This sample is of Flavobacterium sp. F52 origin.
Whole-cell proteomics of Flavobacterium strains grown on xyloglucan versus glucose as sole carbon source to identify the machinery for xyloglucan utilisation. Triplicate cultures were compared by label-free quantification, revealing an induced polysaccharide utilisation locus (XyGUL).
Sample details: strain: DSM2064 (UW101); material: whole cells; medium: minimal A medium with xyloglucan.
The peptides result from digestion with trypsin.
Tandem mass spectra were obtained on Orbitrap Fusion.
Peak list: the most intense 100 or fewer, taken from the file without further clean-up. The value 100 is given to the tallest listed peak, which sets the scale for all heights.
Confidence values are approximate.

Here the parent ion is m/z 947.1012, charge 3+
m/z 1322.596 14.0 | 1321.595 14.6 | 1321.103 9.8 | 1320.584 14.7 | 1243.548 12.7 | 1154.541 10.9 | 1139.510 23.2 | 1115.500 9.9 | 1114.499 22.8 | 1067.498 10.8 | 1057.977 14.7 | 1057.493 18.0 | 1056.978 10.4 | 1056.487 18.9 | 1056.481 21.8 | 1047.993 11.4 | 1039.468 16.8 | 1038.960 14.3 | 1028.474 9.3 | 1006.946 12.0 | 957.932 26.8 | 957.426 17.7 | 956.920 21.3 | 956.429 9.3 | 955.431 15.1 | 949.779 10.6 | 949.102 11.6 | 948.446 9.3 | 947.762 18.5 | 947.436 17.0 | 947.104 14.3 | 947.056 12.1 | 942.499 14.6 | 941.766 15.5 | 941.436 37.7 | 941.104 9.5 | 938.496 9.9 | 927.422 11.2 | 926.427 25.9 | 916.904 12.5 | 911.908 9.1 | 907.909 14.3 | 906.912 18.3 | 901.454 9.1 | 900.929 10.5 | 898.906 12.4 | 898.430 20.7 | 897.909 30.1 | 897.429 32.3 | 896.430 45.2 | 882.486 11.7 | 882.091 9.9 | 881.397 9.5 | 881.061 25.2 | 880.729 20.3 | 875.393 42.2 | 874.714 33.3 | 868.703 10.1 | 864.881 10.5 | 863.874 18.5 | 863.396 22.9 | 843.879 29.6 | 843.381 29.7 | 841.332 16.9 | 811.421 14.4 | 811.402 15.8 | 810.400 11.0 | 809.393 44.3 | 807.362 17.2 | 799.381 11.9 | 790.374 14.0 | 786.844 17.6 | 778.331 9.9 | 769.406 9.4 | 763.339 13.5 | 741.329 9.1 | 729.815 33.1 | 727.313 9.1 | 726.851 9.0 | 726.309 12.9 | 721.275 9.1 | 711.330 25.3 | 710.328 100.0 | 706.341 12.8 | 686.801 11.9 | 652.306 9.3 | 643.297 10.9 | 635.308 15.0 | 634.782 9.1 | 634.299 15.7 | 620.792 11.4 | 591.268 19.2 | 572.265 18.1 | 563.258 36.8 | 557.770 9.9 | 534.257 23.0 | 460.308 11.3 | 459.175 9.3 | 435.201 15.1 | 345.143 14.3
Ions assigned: 435.201: y3, 563.258: y4, 710.328: y5, 809.393: y6, 896.430: y7, 1114.499: y9, 1243.548: y10, 729.815: y12++, 786.844: y13++, 843.381: y14++, 1038.960: y17++, 926.427: b8, 1154.541: b10, 778.331: y13-NH3++, 898.430: a8, 941.104: parent-H2O+++, 941.436: parent-NH3+++, 947.104: parent+++, 345.143: int SQE, 726.309: int PSYSQY, 711.330: y5 M+1, 727.313: int PSYSQY M+1, 810.400: y6 M+1, 843.879: y14++ M+1, 897.429: y7 M+1, 941.766: parent-NH3+++ M+1, 947.436: parent+++ M+1, 947.762: parent+++ M+2, 1039.468: y17++ M+1, 1115.500: y9 M+1
Proposed sequence: TVPSYSQYDILNSQESMSVFQEMR
Confidence in the match: 99%
Formula: C122H187N31O43S2 | Calculated monoisotopic mass: 2838.2840 Da | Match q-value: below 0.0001 | Neutral mass: 2838.282 Da